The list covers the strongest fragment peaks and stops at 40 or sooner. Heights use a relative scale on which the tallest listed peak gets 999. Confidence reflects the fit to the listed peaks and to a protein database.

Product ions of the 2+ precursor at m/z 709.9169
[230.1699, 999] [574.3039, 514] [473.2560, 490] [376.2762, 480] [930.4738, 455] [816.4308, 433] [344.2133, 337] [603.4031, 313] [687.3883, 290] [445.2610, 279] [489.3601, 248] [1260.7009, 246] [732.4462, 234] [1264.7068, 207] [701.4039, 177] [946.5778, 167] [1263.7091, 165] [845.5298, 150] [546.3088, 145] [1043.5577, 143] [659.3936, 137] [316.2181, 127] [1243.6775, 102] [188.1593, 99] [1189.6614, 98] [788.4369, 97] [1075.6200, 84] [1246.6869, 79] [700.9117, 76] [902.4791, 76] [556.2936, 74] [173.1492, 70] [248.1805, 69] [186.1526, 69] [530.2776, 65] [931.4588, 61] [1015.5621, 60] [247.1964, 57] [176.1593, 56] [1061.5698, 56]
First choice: (tmt)-NETLENLK(tmt) [very high]
Formula: C56[13C]8H109N13[15N]2O20; Precursor mass error: +0.7 ppm; Cleavages seen: 7 of 7; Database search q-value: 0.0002; Protein: Phosphoinositide phospholipase C (Plcl2, F1M324); Protein positions: 1080-1087; Protein's organism: Rattus norvegicus
Fragment annotation:
- 230.1699: tag ion
- 574.3039: b3
- 473.2560: b2
- 376.2762: y1
- 930.4738: b6
- 816.4308: b5
- 344.2133: b1
- 603.4031: y3
- 687.3883: b4
- 445.2610: a2
- 489.3601: y2
- 732.4462: y4
- 701.4039: precursor-NH3++
- 946.5778: y6
- 845.5298: y5
- 546.3088: a3
- 1043.5577: b7
- 659.3936: a4
- 316.2181: a1
- 788.4369: a5
- 1075.6200: y7
- 700.9117: precursor-H2O++
- 902.4791: a6
- 556.2936: b3-H2O
- 1015.5621: a7

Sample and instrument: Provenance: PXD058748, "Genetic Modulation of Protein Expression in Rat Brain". Sample: Rattus norvegicus. The sample: material: whole brain. The digest was prepared with trypsin. Measured on Orbitrap Fusion (HCD).